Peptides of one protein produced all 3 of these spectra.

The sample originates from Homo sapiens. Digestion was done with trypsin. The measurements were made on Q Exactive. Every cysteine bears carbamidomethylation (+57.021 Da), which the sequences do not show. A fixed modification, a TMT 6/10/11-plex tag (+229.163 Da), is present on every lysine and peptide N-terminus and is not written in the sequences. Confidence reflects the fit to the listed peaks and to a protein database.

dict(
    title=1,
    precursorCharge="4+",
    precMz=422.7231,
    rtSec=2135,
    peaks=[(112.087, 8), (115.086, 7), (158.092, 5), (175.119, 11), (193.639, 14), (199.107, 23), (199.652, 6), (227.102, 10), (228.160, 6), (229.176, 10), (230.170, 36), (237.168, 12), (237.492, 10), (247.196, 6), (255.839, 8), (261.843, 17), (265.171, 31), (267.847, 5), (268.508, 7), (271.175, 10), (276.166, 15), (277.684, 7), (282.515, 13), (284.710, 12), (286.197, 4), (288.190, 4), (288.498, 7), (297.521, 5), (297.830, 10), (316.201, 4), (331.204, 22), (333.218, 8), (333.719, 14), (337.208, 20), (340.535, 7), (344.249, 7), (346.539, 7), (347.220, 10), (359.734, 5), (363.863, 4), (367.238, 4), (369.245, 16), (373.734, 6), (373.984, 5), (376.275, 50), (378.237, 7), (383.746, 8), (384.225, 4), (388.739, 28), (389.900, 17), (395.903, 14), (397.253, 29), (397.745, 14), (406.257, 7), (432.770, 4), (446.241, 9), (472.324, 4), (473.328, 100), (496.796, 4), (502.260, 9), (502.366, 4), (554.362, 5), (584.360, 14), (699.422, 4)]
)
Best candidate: RVS[+79.9663]RT[+79.9663]PEPK
Conf.: 99%
Interpreted peaks: 473.328 y2+, 376.275 y1+, 230.170 intact tag, 193.639 b1++, 584.360 y3-H2O+, 237.168 y2++, 446.241 b5-H3PO4++, 112.087 imm. R-NH3, 277.684 b3-H3PO4++, 554.362 b3-H3PO4+, 699.422 y4+

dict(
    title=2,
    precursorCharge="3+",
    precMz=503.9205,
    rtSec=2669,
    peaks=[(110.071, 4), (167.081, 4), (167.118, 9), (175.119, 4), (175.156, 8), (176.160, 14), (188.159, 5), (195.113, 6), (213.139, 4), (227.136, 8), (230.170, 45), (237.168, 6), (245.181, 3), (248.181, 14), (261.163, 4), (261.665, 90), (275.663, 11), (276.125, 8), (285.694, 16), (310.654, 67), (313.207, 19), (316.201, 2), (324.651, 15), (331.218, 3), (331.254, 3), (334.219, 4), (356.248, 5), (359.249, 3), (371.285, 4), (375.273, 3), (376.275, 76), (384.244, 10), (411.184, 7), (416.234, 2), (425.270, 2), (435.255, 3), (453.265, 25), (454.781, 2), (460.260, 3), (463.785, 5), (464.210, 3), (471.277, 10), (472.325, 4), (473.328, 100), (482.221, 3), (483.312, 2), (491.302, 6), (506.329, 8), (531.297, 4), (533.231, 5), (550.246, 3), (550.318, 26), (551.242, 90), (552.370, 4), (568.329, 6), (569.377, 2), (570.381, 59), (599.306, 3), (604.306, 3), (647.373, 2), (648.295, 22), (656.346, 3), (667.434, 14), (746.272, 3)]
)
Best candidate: T[+79.9663]AS[+79.9663]PPPPPK
Conf.: 99%
Interpreted peaks: 473.328 y2+, 551.242 b3-H3PO4+, 376.275 y1+, 570.381 y3+, 230.170 intact tag, 648.295 b4-H3PO4+, 285.694 y3++, 667.434 y4+, 384.244 b2-H3PO4+, 167.118 internal PP-CO, 411.184 b1+, 237.168 y2++, 195.113 internal PP, 334.219 y4++, 552.370 y3-H2O+, 464.210 b2-H2O+, 359.249 y1-NH3+, 746.272 b4+, 482.221 b2+

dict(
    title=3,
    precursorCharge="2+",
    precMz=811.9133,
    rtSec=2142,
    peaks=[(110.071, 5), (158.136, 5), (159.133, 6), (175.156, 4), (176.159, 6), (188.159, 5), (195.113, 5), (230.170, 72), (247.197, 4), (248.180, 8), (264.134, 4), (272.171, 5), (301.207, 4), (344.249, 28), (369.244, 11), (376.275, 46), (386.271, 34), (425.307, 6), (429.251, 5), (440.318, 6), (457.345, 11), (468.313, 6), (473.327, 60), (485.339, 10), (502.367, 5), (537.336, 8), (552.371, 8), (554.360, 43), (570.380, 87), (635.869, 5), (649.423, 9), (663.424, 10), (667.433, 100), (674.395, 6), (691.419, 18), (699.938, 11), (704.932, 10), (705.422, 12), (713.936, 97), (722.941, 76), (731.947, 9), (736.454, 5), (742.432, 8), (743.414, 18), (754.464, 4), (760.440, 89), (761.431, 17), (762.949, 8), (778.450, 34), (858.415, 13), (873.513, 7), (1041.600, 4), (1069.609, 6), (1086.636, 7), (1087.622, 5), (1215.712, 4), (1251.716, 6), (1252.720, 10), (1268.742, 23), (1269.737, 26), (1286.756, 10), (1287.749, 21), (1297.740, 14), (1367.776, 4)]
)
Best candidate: RVS[+79.9663]HS[+79.9663]PPPK
Conf.: 99%
Interpreted peaks: 667.433 y4+, 570.380 y3+, 230.170 intact tag, 473.327 y2+, 376.275 y1+, 554.360 b3-H3PO4+, 386.271 b1+, 691.419 b4-H3PO4+, 858.415 b5-H3PO4+, 457.345 a2+, 485.339 b2+, 649.423 y4-H2O+, 552.371 y3-H2O+, 873.513 y6-H3PO4+, 468.313 b2-NH3+, 736.454 y5-H3PO4+, 110.071 imm. H

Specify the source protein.
Serine/arginine repetitive matrix protein 1 (SRRM1, Q8IYB3).

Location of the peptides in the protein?
TASPPPPPK (614-622), RVSHSPPPK (634-642), RVSRTPEPK (723-731).

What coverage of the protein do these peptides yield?
They cover 3% of the protein, 27 of its 904 residues.